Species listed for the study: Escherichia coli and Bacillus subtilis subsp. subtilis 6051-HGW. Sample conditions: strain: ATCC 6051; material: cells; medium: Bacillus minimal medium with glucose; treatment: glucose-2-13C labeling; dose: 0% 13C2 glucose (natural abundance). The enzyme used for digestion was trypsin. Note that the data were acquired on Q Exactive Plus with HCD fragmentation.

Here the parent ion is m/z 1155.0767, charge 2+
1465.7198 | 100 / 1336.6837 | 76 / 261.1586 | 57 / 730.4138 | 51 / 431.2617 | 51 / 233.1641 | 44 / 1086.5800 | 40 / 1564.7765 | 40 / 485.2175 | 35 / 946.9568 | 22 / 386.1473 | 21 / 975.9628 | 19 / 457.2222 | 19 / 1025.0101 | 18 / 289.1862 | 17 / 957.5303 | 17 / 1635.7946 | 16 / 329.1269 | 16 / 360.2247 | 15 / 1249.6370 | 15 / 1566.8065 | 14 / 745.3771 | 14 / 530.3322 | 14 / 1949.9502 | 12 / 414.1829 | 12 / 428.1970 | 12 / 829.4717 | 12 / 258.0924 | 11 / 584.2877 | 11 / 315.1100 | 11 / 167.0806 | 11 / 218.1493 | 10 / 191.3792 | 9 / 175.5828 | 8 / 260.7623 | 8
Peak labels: y2 218.1493, y3 289.1862, y5 431.2617, y6 530.3322, y8 730.4138, y9 829.4717, y10 957.5303, y11 1086.5800, y12 1249.6370, y13 1336.6837, y14 1465.7198, y15 1564.7765, y16 1635.7946, y18²⁺ 946.9568, y20²⁺ 1025.0101, b2 261.1586, b3 360.2247, b7 745.3771, b18 1949.9502, a2 233.1641, PC[Carbamidomethyl] internal 258.0924, GPC[Carbamidomethyl] internal 315.1100, PC[Carbamidomethyl]A internal 329.1269, GPC[Carbamidomethyl]A internal 386.1473, VGPC[Carbamidomethyl] internal 414.1829, PC[Carbamidomethyl]AV internal 428.1970
Peptide: FIVGPC[Carbamidomethyl]AVESYEQVAEVAAAAK, 0.99
Chemical formula: C103H161N25O33S | Theoretical neutral mass: 2308.1409 Da | Explained intensity: 84% | Bonds covered: 17 of 21 | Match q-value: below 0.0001 | Order not fixed by the main ion series: F1-I2, P5-C6, A15-E16, A21-K22